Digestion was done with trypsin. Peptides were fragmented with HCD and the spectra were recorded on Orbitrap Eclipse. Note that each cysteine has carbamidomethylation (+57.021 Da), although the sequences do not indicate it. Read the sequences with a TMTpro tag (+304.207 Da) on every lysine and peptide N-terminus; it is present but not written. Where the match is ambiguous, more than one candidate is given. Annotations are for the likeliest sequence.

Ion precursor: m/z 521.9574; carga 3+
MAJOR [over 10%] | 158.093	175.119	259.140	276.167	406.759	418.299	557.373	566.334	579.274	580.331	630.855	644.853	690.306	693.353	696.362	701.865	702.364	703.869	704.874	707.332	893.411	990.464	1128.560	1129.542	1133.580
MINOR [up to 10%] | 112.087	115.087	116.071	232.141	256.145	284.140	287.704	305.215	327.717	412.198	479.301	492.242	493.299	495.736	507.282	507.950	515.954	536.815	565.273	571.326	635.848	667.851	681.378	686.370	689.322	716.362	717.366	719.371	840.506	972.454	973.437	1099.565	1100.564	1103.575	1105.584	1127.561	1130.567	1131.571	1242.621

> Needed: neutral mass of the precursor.
1562.850 Da [(m/z − 1.00728) × 3].

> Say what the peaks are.
112.087 is imm. R-NH3, 158.093 is y1-NH3, 175.119 is y1, 256.145 is PW-CO internal, 259.140 is y2-NH3, 276.167 is y2, 284.140 is PW internal, 287.704 is b2++, 305.215 is intact tag, 327.717 is b3-NH3++, 412.198 is PWQ internal, 418.299 is b1, 492.242 is y4, 493.299 is b5++, 495.736 is y8++, 515.954 is precursor-H2O+++, 536.815 is b6++, 557.373 is b2-NH3, 565.273 is y9-NH3++, 571.326 is b7-H2O++, 579.274 is y5, 580.331 is b7++, 635.848 is b8-H2O++, 644.853 is b8++, 686.370 is b9-H2O++, 689.322 is y6-H2O, 690.306 is y6-NH3, 707.332 is y6, 840.506 is b4-NH3, 893.411 is y7, 972.454 is y8-H2O, 973.437 is y8-NH3, 990.464 is y8, 1128.560 is y9-H2O, 1129.542 is y9-NH3

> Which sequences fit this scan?
LRPWQSSETR - high, 99%

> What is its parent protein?
Splicing factor 1 (Sf1, Q64213), residues 262 to 271.